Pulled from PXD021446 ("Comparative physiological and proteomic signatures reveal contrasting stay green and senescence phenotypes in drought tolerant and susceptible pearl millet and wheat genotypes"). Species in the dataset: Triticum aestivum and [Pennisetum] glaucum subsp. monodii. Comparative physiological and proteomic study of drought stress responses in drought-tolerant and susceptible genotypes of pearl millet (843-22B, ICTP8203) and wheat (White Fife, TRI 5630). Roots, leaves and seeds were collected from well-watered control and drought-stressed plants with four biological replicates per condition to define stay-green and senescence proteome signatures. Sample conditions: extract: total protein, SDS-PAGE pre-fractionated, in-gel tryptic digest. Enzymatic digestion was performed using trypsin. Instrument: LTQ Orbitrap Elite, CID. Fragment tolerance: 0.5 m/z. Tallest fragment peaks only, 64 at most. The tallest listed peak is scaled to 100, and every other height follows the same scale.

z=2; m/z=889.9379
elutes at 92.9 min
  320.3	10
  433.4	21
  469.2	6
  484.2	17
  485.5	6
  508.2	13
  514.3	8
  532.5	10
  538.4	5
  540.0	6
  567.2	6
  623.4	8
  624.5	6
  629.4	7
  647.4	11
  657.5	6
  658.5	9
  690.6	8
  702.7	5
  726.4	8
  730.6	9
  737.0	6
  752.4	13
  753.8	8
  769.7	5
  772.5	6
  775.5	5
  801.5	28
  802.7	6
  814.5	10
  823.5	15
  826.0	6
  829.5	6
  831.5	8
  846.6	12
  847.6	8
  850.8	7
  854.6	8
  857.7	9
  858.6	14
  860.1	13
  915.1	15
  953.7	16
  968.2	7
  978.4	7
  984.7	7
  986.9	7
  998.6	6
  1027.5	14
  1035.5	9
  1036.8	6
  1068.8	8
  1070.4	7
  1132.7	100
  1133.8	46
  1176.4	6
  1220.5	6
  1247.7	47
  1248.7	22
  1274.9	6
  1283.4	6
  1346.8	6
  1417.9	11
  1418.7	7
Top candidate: ITFAVDPGLLEDGM[Oxidation]ER, 99%
Modifications: oxidation on M14 | Chemical formula: C77H123N19O27S | Monoisotopic mass: 1777.8557 Da | Precursor error: +3.1 ppm | Bond coverage: 9 of 15 | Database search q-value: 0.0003 | Neutral mass: 1777.861 Da
Peaks accounted for: b4 (433.4); y4 (508.2); b5-H2O (514.3); b5 (532.5); y5 (623.4); b6-H2O (629.4); b6 (647.4); b7-H2O (726.4); y6 (752.4); b8 (801.5); b10 (1027.5); y9 (1035.5); y10 (1132.7); y10 isotope (1133.8); y11 (1247.7); y11 isotope (1248.7); y12 (1346.8); y13 (1417.9); y13 isotope (1418.7)